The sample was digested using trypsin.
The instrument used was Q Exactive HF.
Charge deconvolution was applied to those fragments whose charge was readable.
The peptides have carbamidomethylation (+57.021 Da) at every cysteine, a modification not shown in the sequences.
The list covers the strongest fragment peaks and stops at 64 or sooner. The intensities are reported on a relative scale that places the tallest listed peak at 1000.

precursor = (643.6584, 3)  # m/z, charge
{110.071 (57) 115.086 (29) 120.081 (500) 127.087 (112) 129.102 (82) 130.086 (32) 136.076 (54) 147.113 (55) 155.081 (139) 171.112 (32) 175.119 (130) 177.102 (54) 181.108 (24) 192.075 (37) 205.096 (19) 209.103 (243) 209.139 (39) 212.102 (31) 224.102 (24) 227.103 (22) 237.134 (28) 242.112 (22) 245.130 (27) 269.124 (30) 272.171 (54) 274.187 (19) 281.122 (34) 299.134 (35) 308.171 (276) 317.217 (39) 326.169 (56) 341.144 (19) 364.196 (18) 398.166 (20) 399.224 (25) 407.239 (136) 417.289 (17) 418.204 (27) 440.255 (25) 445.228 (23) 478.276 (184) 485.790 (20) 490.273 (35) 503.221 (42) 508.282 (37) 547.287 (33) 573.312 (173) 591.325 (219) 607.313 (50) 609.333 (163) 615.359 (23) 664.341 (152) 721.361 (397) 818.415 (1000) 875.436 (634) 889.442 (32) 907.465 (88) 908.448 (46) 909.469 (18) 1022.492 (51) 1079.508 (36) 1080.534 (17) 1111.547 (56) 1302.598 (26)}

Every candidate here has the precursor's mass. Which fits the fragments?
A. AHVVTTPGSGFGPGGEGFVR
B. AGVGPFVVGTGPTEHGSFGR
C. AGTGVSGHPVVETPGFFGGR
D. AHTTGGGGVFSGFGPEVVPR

AHVVTTPGSGFGPGGEGFVR, labeled A.

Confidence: high
What each peak is:
- y(8), 818.415
- y(9), 875.436
- immonium F, 120.081
- y(7), 721.361
- b(3), 308.171
- b(2), 209.103
- b(6)-H2O, 591.325
- y(4), 478.276
- b(6), 609.333
- y(6), 664.341
- internal PG, 155.081
- b(4), 407.239
- y(1), 175.119
- internal PG-CO, 127.087
- b(10), 907.465
- immonium H, 110.071
- b(12), 1111.547
- internal GF-CO, 177.102
- y(10), 1022.492
- y(5), 607.313
- internal PGSGFG, 503.221
- internal HV-CO, 209.139
- b(5), 508.282
- internal PGSG, 299.134
- b(5)-H2O, 490.273
- b(10)-H2O, 889.442
- internal GPG, 212.102
- internal GPGG, 269.124
- internal HV, 237.134
- internal VTTP, 399.224
- a(2), 181.108
- internal PGS-H2O, 224.102
- b(10)-H2O^2+, 445.228
- internal PGS, 242.112
- internal PGGEG, 398.166
- internal GF, 205.096
- internal PGGE, 341.144
- y(2), 274.187